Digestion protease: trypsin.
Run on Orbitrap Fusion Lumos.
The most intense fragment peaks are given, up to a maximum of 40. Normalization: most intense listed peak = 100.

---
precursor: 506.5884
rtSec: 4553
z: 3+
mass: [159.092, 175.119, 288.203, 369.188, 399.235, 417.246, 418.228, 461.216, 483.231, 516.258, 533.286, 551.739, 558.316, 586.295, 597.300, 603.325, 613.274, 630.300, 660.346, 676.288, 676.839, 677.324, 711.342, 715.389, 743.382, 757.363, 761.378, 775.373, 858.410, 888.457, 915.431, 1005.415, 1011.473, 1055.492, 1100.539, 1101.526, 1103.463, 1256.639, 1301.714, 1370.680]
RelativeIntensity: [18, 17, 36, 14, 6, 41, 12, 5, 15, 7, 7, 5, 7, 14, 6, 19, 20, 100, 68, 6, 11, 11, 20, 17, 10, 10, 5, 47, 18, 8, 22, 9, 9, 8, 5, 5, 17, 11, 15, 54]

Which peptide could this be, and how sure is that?
1. FNRPDIDGWEIR	high, 99%

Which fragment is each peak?
b5 (630.300), y5 (660.346), y11 (1370.680), y6 (775.373), y3 (417.246), y2 (288.203), b8 (915.431), b5-NH3 (613.274), y4 (603.325), immonium W (159.092), b7 (858.410), a6 (715.389), y1 (175.119), int(NRPD) (483.231), y4-NH3 (586.295), int(RPD) (369.188), y11-H2O++ (676.839), y10 (1256.639), y11-NH3++ (677.324), b6 (743.382), y6-H2O (757.363), y7 (888.457), y3-H2O (399.235), y9 (1100.539)

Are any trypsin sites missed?
None.

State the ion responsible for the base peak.
What appears at m/z 630.300 is b5, namely the first 5 residues (FNRPD), charge 1+.

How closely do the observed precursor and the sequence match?
The calculated m/z equals 506.5880; accordingly, the error equals +0.7 ppm.